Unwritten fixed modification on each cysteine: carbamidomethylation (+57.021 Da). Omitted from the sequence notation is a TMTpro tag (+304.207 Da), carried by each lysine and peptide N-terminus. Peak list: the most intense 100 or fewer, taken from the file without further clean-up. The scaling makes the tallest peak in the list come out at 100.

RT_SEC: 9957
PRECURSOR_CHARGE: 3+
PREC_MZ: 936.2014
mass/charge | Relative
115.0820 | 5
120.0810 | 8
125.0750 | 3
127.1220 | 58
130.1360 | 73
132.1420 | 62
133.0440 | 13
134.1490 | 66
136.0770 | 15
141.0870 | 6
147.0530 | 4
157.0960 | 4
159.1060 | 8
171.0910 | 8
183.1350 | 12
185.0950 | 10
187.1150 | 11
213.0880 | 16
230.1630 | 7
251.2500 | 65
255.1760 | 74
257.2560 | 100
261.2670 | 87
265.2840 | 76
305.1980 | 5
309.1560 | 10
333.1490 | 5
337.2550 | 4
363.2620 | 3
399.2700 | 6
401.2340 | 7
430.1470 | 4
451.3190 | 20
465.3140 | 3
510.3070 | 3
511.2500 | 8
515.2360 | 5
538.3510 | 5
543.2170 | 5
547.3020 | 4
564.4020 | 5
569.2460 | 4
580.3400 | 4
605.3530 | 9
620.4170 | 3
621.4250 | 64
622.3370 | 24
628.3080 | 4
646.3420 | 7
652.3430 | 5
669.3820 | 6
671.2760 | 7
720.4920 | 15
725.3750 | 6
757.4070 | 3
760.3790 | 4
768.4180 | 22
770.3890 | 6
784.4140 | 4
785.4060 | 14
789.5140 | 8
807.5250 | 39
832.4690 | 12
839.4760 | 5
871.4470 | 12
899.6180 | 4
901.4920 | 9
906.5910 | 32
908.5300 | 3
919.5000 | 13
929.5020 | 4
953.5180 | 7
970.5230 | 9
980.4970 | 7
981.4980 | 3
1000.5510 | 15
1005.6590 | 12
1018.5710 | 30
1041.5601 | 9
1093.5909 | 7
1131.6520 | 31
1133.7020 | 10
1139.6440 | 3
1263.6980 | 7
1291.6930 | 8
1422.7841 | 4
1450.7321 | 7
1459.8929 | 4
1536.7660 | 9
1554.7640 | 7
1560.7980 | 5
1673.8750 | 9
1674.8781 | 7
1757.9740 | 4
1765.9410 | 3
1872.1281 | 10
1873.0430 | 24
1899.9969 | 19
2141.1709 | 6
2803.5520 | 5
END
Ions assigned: {"451.3190": "y1", "564.4020": "y2", "621.4250": "y3", "720.4920": "y4", "807.5250": "y5", "906.5910": "y6", "1005.6590": "y7", "1133.7020": "y8", "622.3370": "b3", "832.4690": "b5", "919.5000": "b6", "1018.5710": "b7", "1131.6520": "b8", "1291.6930": "b9", "1560.7980": "b12", "1673.8750": "b13", "789.5140": "y5-H2O", "901.4920": "b6-H2O", "1000.5510": "b7-H2O", "1263.6980": "a9", "133.0440": "C(cam) immonium", "127.1220": "reporter ion", "130.1360": "reporter ion", "132.1420": "reporter ion", "134.1490": "reporter ion", "1674.8781": "b13 iso1"}
Peptide candidates:
1) DTTPLSVLCGPDIQVVSVGIK - 0.99
Modified residues: only the fixed ones
Chemical formula: C112[13C]14H214N26[15N]4O38S
Monoisotopic mass: 2805.5807 Da
Error: +0.6 ppm
Share of listed intensity explained: 43%
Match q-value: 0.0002
Measured neutral mass: 2805.582 Da
Probable co-eluting peptide: GGSVYPDICTISLVAVSDMSK [z=3] - y2 538.3510, b4 605.3530, b5 768.4180, y4 784.4140, y5 871.4470, y6 970.5230, b7 980.4970, y7 1041.5601

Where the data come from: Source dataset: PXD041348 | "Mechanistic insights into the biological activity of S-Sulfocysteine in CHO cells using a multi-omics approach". Derived from Cricetulus griseus. Recorded for this sample: run type: fraction series; strain: CHO-K1 GS; material: cells; extract: tryptic peptides, high pH reversed-phase fraction; fraction: fraction 3. The protease here was trypsin. Spectrometer: timsTOF Pro.